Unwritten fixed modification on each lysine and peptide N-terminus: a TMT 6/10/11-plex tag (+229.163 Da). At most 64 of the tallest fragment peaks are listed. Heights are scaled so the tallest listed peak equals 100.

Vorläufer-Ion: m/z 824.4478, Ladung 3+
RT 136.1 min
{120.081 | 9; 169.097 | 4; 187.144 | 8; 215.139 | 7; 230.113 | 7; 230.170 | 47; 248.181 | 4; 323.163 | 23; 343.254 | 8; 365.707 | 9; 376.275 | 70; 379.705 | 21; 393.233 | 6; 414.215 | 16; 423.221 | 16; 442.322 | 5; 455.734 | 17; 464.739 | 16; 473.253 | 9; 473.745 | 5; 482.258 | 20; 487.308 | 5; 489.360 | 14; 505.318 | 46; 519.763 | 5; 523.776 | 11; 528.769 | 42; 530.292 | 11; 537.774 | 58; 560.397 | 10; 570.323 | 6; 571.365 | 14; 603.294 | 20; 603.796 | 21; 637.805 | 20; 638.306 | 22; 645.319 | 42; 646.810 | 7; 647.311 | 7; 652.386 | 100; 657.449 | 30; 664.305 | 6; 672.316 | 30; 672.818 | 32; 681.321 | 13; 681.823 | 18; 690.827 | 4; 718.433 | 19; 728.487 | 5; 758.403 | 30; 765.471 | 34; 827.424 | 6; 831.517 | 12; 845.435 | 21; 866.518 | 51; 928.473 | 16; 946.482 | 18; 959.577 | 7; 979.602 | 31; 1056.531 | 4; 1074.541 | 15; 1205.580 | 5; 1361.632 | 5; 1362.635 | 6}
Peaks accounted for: 376.275: y1+ +K | 505.318: y2+ +E | 652.386: y3+ +F | 765.471: y4+ +I | 866.518: y5+ +T | 979.602: y6+ +L | 393.233: b1+ +Y | 530.292: b2+ +H | 645.319: b3+ +D | 323.163: b3++ | 758.403: b4+ +L | 379.705: b4++ | 845.435: b5+ +S | 423.221: b5++ | 946.482: b6+ +T | 473.745: b6++ | 1074.541: b7+ +Q | 537.774: b7++ | 1205.580: b8+ +M | 603.294: b8++ | 646.810: b9++ +S | 487.308: y2-H2O+ | 827.424: b5-H2O+ | 414.215: b5-H2O++ | 928.473: b6-H2O+ | 464.739: b6-H2O++ | 1056.531: b7-H2O+ | 528.769: b7-H2O++ | 637.805: b9-H2O++ | 1361.632: b10-H2O+ | 681.321: b10-H2O++ | 187.144: internal LT-CO | 215.139: internal LT | 230.113: internal TQ | 120.081: imm F | 230.170: cleaved tag | 603.796: b8++ M+1 | 638.306: b9-H2O++ M+1 | 647.311: b9++ M+1 | 681.823: b10-H2O++ M+1 | 1362.635: b10-H2O+ M+1
Hits:
#1 YHDLSTQMSSILTIFEK 99%
Mods: only the fixed ones
Molecular formula: C106[13C]8H181N23[15N]2O33S
Monoisotopic mass: 2470.3183 Da
Intensity explained: 77%
Cleavages seen: 15 of 16

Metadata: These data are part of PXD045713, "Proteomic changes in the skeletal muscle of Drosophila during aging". The sample was obtained from Drosophila melanogaster. Conditions of this sample: run type: fraction series; strain: w1118; material: thorax (skeletal muscle), male; mixed conditions: age 1 week and 8 weeks; fraction: 13. The digesting enzyme was trypsin. Spectra from Orbitrap Fusion, fragmentation method HCD.